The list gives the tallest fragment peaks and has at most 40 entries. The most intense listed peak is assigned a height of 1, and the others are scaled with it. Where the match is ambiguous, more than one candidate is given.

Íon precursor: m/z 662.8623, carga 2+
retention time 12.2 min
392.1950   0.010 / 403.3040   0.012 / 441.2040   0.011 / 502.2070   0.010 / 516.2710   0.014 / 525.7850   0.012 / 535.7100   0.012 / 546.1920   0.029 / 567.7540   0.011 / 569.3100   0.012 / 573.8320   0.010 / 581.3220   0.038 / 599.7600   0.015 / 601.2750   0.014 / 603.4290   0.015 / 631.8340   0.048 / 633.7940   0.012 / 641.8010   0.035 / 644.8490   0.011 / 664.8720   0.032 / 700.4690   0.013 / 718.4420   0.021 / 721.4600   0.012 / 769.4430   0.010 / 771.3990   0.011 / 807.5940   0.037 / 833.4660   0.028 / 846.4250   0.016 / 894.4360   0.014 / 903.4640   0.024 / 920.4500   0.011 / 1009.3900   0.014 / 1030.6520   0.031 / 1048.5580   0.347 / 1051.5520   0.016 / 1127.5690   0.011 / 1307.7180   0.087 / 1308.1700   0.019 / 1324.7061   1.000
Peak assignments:
403.30 → y3
603.43 → y5
718.44 → y6
833.47 → y7
1048.56 → y10
581.32 → y11^2
516.27 → y10-NH3^2
1324.71 → precursor
Call: YLGGTDDTVKKK
Probability correct: 99%
Not ruled out: nothing close
Formula: C58H97N15O20
Monoisotopic mass: 1323.7034 Da
Mass error: +5.0 ppm
Explained intensity: 71%
Cleavages seen: 6 of 11
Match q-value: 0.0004
Measured neutral mass: 1323.710 Da

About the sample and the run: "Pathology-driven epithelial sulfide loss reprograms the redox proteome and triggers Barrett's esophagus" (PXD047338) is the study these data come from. The sample material stems from Homo sapiens. Recorded for this sample: material: esophageal biopsy. enzyme=trypsin. MS used: timsTOF Pro 2.